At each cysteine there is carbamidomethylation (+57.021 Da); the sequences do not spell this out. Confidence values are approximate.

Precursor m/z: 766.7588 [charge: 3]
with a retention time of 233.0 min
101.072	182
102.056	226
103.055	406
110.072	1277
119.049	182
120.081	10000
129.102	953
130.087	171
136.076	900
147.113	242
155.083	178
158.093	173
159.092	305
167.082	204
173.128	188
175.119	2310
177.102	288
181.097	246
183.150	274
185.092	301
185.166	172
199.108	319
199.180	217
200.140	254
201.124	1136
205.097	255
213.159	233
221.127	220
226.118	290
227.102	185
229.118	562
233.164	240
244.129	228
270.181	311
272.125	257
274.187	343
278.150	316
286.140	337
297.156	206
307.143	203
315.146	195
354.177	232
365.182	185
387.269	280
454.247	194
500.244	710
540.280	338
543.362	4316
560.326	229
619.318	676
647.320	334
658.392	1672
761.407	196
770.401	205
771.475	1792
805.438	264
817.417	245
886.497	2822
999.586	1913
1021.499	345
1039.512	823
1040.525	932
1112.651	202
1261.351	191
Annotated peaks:
| m/z | ion |
|---|---|
| 175.119 | y(1) +R |
| 274.187 | y(2) +V |
| 387.269 | y(3) +L |
| 543.362 | y(5) +GV |
| 658.392 | y(6) +D |
| 771.475 | y(7) +I |
| 886.497 | y(8) +D |
| 999.586 | y(9) +L |
| 1112.651 | y(10) +L |
| 540.280 | b(6) |
| 1039.512 | b(11) |
| 158.093 | y(1)-NH3 |
| 619.318 | b(7)-H2O |
| 817.417 | b(9)-H2O |
| 1021.499 | b(11)-H2O |
| 129.102 | a(2) |
| 155.083 | internal GP |
| 167.082 | internal SP-H2O |
| 177.102 | internal FG-CO |
| 181.097 | internal PT-H2O |
| 185.092 | internal SP |
| 185.166 | internal VL-CO |
| 199.108 | internal PT |
| 201.124 | internal LD-CO |
| 205.097 | internal FG |
| 213.159 | internal VL |
| 226.118 | internal GPA |
| 229.118 | internal LD |
| 270.181 | internal GVL |
| 272.125 | internal DGV |
| 286.140 | internal IDG |
| 297.156 | internal PAQ |
| 354.177 | internal GPAQ |
| 647.320 | internal PPTFGF |
| 101.072 | immonium Q |
| 120.081 | immonium F |
Peptide: VGPAQSPPTFGFLLDIDGVLVR
Probability correct: 0.99
PTMs: none
Formula: C107H168N26O30
Calculated monoisotopic mass: 2297.2420 Da
Mass error: +5.5 ppm
Matched intensity: 79%
From protein: Haloacid dehalogenase-like hydrolase domain-containing 5 (HDHD5, Q9BXW7)
Organism: Homo sapiens
Order taken from the database: V1-S6, P7-G11, G18-V19

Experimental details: The sample under study is from Homo sapiens. Cultured ZR-75-1 cells fractionated into cytoplasmic fraction, proteins digested with trypsin, label-free LC-MS/MS on a Q Exactive; duplicate injections per sample. Experimental condition: strain: ZR-75-1; material: cultured breast cancer cells; health: breast carcinoma cell line; method: label-free LC-MS/MS, Q Exactive. The experiment used HCD for fragmentation.